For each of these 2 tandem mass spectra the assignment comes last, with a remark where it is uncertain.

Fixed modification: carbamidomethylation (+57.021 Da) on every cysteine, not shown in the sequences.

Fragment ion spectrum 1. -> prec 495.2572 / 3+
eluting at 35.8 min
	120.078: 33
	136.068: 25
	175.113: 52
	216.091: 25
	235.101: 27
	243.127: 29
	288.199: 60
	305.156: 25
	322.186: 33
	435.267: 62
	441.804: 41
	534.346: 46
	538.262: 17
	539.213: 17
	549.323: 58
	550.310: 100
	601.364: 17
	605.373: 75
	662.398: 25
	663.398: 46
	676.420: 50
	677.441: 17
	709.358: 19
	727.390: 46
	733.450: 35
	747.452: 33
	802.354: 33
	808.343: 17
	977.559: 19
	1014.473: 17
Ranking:
1) NEGTATYAAAVLFR - 0.90
Share of listed intensity explained: 31% | Cleavages seen: 6 of 13 | Measured neutral mass: 1482.750 Da
What each peak is: y5 = 605.373; y3 = 435.267; y6 = 676.420; y4 = 534.346; y7 = 747.452; y2 = 322.186; y2-NH3 = 305.156; b8 = 808.343

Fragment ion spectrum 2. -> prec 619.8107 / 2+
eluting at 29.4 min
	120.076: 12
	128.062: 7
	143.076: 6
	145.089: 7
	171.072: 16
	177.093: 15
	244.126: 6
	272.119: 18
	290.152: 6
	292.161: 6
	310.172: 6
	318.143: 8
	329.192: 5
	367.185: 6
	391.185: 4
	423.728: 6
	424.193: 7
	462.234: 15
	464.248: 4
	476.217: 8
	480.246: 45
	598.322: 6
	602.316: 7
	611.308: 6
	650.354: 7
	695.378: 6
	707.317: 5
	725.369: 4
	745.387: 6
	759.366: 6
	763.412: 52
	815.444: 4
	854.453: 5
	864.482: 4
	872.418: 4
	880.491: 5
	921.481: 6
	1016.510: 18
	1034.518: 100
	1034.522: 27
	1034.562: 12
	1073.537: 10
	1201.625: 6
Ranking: no reliable match
Measured neutral mass: 1237.607 Da

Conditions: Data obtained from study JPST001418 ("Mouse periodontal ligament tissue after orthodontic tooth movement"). The sample is from Mus musculus. Sample details: strain: C57BL/6J; material: periodontal ligament, distal side (tension); treatment: none (contralateral control molar); time: 14 days. Protease used: trypsin. The measurements were made on TripleTOF 5600.